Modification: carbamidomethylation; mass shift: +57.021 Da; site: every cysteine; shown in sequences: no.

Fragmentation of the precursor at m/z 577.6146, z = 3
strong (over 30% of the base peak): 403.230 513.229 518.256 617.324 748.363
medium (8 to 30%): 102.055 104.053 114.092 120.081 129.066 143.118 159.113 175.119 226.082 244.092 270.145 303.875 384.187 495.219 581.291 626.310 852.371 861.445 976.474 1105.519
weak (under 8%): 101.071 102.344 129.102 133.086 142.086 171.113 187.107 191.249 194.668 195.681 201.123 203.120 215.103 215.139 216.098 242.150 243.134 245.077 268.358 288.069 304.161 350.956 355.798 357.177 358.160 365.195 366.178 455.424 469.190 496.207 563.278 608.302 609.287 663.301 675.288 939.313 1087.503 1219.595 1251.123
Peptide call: [Formyl]-LQNEIEDLMVDVER
Certainty: probable
PTMs: formylation on the N-terminus | Chemical formula: C72H119N19O28S | Share of listed intensity explained: 80% | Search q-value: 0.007 | Precursor neutral mass: 1729.822 Da
Ions assigned: immonium Q 101.071, immonium E 102.055, immonium M 104.053, a1 114.092, b1 142.086, y1 175.119, internal VD-CO 187.107, internal VD 215.103, internal EI-CO 215.139, internal NE-CO 216.098, internal NE-H2O 226.082, a2 242.150, internal EI 243.134, internal NE 244.092, internal ED 245.077, b2 270.145, y2 304.161, internal NEI 357.177, internal IED 358.160, b3-H2O 366.178, b3 384.187, y3 403.230, b4-H2O 495.219, b4-NH3 496.207, b4 513.229, y4 518.256, b5-H2O 608.302, b5-NH3 609.287, y5 617.324, b5 626.310, y6 748.363, b7-H2O 852.371, y7 861.445, y8 976.474, y9-H2O 1087.503, y9 1105.519

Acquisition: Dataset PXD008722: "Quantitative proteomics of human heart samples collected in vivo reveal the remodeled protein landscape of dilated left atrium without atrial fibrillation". Sampled organism(s): Homo sapiens. Recorded for this sample: material: right atrium biopsy; clinical group: mitral valve regurgitation; fraction: 10. The digesting enzyme was trypsin. The measurements used Q Exactive as the mass spectrometer and HCD for fragmentation.